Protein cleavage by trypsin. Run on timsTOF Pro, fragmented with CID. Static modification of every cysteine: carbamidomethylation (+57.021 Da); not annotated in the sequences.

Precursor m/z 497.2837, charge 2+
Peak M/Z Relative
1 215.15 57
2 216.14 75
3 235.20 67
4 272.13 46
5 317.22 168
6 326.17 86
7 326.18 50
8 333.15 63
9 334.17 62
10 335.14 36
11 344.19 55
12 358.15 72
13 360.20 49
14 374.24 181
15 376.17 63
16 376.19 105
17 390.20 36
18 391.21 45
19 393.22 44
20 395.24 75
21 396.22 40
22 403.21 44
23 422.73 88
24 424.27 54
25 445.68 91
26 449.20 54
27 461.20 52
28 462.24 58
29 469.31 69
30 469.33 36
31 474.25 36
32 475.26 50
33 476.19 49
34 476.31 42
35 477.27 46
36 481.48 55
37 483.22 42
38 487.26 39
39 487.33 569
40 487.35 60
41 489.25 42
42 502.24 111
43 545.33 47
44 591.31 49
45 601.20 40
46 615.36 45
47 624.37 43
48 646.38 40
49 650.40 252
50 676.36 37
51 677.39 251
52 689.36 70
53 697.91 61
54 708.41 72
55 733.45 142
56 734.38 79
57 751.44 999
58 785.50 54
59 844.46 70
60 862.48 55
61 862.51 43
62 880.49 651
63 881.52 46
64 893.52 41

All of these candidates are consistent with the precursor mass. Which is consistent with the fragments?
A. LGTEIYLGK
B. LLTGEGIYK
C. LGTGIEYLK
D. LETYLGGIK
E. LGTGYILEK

LETYLGGIK, option D. The b and y ion matches total 2 for A, 1 for B, 2 for C, 8 for D and 1 for E.

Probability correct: 0.99
Explained peaks:
a2	215.15
y3	317.22
b3	344.19
y4	374.24
y5	487.33
b4-H2O	489.25
y6	650.40
b7	734.38
y7	751.44
y8-H2O	862.48
y8	880.49